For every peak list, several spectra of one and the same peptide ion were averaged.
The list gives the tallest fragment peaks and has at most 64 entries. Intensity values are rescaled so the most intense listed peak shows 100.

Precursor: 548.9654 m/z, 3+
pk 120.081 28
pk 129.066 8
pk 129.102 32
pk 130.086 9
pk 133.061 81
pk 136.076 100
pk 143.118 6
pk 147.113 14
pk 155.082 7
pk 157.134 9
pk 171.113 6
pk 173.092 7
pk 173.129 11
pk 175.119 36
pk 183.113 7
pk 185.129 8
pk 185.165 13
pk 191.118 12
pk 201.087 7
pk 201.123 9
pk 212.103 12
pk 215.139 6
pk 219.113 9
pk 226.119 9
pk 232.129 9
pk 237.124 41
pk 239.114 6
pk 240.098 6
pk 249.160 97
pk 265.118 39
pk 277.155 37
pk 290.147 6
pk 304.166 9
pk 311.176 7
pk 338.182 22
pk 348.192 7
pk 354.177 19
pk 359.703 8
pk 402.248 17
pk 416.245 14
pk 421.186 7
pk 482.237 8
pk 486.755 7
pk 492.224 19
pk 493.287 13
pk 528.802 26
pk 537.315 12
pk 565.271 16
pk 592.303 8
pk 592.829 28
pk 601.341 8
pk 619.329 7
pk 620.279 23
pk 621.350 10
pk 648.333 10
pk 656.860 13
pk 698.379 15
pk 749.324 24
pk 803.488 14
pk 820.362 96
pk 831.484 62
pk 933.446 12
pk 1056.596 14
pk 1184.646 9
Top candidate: LVHRDPLPGAQQTVN
Confidence: 0.99
Calculated monoisotopic mass: 1643.8744 Da
Bonds covered: 10 of 14
Protein match: Magnesium-transporting ATPase, P-type 1 (mgtA, P0ABB8)
Taxon: Escherichia coli
Marked peaks:
pk 120.081 28 ?
pk 129.066 8 ?
pk 129.102 32 ?
pk 130.086 9 ?
pk 133.061 81 y1
pk 136.076 100 ?
pk 143.118 6 ?
pk 147.113 14 ?
pk 155.082 7 ?
pk 157.134 9 ?
pk 171.113 6 ?
pk 173.092 7 ?
pk 173.129 11 ?
pk 175.119 36 ?
pk 183.113 7 ?
pk 185.129 8 ?
pk 185.165 13 a2
pk 191.118 12 ?
pk 201.087 7 ?
pk 201.123 9 ?
pk 212.103 12 ?
pk 215.139 6 ?
pk 219.113 9 ?
pk 226.119 9 int. PGA
pk 232.129 9 y2
pk 237.124 41 ?
pk 239.114 6 ?
pk 240.098 6 ?
pk 249.160 97 ?
pk 265.118 39 ?
pk 277.155 37 ?
pk 290.147 6 ?
pk 304.166 9 ?
pk 311.176 7 b5++
pk 338.182 22 ?
pk 348.192 7 ?
pk 354.177 19 int. PGAQ
pk 359.703 8 b6++
pk 402.248 17 ?
pk 416.245 14 b7++
pk 421.186 7 ?
pk 482.237 8 int. PGAQQ
pk 486.755 7 ?
pk 492.224 19 ?
pk 493.287 13 b9++
pk 528.802 26 b10++
pk 537.315 12 ?
pk 565.271 16 ?
pk 592.303 8 ?
pk 592.829 28 b11++
pk 601.341 8 ?
pk 619.329 7 ?
pk 620.279 23 ?
pk 621.350 10 b5
pk 648.333 10 y12++
pk 656.860 13 b12++
pk 698.379 15 b13-H2O++
pk 749.324 24 ?
pk 803.488 14 a7
pk 820.362 96 ?
pk 831.484 62 b7
pk 933.446 12 ?
pk 1056.596 14 b10
pk 1184.646 9 b11

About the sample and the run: Sample: Escherichia coli. Ions fragmented via HCD.